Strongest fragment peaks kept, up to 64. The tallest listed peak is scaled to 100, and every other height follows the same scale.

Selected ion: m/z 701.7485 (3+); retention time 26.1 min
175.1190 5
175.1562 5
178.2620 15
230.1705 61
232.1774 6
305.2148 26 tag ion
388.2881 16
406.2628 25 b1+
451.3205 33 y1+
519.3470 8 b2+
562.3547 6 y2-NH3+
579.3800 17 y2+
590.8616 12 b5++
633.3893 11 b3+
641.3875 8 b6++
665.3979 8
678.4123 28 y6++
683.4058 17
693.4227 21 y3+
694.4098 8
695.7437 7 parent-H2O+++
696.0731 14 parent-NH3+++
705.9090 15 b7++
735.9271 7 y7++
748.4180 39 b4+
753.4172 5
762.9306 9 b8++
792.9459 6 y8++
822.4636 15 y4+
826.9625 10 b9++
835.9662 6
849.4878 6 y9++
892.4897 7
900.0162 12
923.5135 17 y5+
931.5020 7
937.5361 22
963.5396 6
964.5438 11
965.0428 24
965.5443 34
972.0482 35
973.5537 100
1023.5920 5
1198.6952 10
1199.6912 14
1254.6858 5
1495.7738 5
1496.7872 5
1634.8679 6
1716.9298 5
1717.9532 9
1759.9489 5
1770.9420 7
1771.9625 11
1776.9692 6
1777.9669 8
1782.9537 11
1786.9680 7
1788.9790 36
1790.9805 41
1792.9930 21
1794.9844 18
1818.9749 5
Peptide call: [TMTpro]-TLNDK[TMTpro]TENQK[TMTpro]
Reliability: very strong
Molecular formula: C72[13C]21H158N18[15N]6O29
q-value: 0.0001
Source protein: Leucine zipper transcription factor-like protein 1 (Lztfl1, Q9JHQ5)
Residues: 225-234
Order not shown by the fragments: none

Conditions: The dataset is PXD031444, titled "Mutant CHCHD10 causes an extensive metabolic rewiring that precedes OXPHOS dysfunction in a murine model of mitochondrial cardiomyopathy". Taxonomy: Mus musculus. Conditions of this sample: material: heart. Proteolytic enzyme: trypsin. Instrument: Orbitrap Fusion Lumos, HCD.